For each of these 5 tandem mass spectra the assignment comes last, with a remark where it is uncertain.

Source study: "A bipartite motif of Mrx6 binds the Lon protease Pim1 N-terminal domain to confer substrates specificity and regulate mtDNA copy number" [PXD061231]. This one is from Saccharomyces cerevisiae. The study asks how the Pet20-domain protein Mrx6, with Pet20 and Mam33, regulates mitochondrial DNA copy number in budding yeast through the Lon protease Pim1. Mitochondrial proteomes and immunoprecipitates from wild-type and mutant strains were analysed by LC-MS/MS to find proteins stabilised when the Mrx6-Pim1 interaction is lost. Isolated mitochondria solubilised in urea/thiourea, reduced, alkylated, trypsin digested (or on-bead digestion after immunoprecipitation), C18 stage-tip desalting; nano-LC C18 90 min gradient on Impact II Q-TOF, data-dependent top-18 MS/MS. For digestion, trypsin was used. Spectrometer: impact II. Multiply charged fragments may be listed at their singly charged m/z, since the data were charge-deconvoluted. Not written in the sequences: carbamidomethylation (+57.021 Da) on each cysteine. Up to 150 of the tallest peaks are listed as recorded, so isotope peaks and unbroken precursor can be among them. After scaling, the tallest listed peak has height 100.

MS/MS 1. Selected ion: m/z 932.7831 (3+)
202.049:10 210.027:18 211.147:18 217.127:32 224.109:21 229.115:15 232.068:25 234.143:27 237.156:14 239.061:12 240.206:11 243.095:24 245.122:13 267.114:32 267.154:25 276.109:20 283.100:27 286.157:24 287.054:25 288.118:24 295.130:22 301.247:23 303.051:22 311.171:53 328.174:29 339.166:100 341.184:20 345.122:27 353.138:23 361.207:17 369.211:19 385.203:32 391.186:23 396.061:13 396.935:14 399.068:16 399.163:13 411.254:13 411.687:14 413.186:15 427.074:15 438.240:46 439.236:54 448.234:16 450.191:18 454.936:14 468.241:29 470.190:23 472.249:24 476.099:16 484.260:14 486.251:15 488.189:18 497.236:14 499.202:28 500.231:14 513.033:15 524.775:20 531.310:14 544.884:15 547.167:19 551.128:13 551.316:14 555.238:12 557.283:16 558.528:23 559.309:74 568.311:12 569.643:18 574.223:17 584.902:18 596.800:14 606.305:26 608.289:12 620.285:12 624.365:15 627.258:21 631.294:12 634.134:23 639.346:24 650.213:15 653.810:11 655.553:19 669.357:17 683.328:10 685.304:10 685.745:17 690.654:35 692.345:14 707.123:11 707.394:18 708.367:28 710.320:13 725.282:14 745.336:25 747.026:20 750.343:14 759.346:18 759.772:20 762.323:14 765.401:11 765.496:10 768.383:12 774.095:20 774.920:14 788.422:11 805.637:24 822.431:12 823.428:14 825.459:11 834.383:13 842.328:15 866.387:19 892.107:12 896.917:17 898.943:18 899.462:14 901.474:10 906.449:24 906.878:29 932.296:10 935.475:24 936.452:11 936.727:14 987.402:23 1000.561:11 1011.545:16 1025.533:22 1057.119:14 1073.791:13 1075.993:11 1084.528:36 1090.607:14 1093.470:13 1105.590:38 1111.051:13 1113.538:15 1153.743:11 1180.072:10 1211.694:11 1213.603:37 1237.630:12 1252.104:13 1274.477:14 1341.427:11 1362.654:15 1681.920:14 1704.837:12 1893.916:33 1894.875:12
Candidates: {"M(ox)FGFQYLPLDELDYIIHSSYNSK": "probable"}
Annotated peaks: y2 = 234.14; y6 = 685.30; y7^2 = 411.69; y8 = 935.48; y8^2 = 468.24; y9^2 = 524.78; y10^2 = 606.31; y15^2 = 898.94; y16 = 1893.92; b4 = 499.20; b5 = 627.26; b9 = 1113.54; a2 = 267.11

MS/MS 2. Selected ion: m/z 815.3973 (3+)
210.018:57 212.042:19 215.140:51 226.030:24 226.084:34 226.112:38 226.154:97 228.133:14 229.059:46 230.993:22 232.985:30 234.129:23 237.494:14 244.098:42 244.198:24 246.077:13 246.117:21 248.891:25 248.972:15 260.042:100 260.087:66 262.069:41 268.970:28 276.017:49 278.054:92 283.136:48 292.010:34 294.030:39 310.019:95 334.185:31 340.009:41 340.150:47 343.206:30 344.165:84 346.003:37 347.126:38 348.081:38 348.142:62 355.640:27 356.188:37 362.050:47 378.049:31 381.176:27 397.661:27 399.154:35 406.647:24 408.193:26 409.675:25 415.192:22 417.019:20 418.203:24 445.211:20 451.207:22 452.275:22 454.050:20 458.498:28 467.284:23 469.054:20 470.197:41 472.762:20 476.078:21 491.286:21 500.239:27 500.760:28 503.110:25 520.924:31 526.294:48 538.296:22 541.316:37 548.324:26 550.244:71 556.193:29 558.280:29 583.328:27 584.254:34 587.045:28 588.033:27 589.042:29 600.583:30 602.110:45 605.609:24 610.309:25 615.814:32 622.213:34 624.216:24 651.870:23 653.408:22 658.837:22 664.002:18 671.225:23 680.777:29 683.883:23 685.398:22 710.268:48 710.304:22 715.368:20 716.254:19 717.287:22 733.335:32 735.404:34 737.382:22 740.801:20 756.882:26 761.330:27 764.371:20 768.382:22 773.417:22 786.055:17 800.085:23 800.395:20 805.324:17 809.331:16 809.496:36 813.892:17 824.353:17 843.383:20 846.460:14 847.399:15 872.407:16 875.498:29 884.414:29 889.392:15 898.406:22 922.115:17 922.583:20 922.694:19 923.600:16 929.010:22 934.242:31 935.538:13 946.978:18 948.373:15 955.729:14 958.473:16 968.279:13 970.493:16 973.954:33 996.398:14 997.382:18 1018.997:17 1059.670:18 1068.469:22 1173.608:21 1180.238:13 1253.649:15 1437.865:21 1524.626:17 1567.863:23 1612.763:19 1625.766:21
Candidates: {"AVQNIILGIYYNSGEVCCAGSR": "uncertain"}
Annotated peaks: y5 = 550.24; y6 = 710.27; y6^2 = 355.64; y7 = 809.33; b5 = 526.29; b8 = 809.50; b9 = 922.58; y6-17^2 = 347.13

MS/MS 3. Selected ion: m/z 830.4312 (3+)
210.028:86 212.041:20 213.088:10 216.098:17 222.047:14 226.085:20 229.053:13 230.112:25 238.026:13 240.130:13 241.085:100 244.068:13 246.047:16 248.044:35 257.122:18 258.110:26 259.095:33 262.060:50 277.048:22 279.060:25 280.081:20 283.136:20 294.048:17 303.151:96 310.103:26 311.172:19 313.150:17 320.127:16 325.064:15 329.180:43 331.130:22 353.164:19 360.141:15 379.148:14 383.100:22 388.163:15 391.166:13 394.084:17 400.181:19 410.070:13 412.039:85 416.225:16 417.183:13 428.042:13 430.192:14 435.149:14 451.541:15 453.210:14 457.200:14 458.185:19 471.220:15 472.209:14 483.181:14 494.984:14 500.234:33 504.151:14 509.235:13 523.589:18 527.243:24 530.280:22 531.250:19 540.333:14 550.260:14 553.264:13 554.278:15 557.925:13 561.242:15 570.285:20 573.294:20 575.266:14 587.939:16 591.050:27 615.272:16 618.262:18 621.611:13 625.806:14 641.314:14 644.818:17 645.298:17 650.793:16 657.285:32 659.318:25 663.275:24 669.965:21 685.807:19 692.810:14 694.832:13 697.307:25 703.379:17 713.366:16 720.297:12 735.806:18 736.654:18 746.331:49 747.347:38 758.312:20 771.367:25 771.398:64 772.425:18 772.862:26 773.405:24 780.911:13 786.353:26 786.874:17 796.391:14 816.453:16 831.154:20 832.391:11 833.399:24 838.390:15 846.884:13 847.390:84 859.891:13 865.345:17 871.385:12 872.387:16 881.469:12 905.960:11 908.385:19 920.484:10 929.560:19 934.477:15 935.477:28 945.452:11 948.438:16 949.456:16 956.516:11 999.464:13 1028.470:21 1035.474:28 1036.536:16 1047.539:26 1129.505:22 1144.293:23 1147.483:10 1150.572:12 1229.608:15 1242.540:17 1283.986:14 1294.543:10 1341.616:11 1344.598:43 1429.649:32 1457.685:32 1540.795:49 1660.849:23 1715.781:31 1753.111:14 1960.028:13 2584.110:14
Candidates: {"KGPSGLYLLNGNNNIYPTAETPR": "probable"}
Annotated peaks: y5 = 573.29; y7 = 771.40; y8 = 934.48; y9 = 1047.54; b7 = 703.38; b8 = 816.45; b9 = 929.56; y13-17 = 1429.65; b14-17^2 = 713.37

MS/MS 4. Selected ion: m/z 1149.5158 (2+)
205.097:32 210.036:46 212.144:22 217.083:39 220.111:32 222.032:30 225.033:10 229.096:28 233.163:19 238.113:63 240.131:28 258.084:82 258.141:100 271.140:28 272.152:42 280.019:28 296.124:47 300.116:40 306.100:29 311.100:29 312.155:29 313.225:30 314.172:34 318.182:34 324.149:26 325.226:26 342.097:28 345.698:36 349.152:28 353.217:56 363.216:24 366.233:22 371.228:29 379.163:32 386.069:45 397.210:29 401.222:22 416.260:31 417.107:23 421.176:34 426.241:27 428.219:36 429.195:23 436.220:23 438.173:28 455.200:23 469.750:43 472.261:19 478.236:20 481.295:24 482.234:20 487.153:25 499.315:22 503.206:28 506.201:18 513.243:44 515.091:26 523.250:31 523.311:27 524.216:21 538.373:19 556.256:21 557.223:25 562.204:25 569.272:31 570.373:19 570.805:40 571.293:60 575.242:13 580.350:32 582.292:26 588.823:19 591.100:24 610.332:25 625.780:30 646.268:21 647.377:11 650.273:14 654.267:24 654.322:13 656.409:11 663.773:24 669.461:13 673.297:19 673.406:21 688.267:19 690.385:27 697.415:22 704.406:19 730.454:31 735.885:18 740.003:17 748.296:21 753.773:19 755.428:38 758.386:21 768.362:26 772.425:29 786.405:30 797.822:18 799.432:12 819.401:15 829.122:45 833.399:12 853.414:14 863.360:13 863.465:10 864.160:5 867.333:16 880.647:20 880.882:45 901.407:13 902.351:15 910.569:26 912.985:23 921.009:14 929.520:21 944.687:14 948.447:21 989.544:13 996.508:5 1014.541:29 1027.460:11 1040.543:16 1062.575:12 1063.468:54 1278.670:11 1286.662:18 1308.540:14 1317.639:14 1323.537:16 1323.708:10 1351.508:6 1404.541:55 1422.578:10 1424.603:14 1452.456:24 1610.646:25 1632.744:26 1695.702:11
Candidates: {"VRLDSFDDDEDDGMIIGSLW": "probable"}
Annotated peaks: y1 = 205.10; y2 = 318.18; b7 = 833.40; b8 = 948.45; b9 = 1063.47; b11^2 = 654.27; b12 = 1422.58; b14 = 1610.65; b12-18 = 1404.54

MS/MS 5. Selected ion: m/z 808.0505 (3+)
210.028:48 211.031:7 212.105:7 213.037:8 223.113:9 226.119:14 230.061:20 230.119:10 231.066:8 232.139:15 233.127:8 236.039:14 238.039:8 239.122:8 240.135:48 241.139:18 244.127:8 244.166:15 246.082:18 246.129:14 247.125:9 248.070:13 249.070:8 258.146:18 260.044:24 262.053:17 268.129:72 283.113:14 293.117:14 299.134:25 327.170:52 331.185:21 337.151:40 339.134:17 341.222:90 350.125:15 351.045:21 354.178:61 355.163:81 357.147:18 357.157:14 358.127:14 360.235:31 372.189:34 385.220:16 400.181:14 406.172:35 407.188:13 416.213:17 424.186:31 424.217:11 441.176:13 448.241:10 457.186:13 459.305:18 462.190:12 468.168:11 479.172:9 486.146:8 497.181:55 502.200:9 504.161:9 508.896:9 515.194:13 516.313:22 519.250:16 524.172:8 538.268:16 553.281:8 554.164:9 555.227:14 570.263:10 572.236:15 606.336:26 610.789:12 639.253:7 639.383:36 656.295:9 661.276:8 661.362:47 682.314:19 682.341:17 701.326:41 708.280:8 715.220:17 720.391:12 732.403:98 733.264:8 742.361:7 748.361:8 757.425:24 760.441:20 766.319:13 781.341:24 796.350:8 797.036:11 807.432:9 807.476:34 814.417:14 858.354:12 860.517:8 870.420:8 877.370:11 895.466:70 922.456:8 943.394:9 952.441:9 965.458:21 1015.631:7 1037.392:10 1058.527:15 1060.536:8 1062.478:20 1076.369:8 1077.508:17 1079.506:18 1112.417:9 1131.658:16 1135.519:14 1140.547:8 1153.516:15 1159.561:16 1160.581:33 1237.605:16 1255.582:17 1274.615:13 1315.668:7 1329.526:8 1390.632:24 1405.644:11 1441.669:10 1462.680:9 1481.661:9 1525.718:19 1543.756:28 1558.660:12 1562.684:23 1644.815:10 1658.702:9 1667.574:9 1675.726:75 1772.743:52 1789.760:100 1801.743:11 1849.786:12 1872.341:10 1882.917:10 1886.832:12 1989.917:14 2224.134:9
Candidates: {"LQHLNNMNNWNTQIYNYNK": "probable"}
Annotated peaks: y3 = 424.22; y4 = 538.27; y5 = 701.33; y6 = 814.42; b5 = 606.34; b6 = 720.39; b8 = 965.46; b9 = 1079.51; y2-17 = 244.13; y3-17 = 407.19; y9-17 = 1140.55; b9-17 = 1062.48; b12-18 = 1462.68; b13-17^2 = 796.35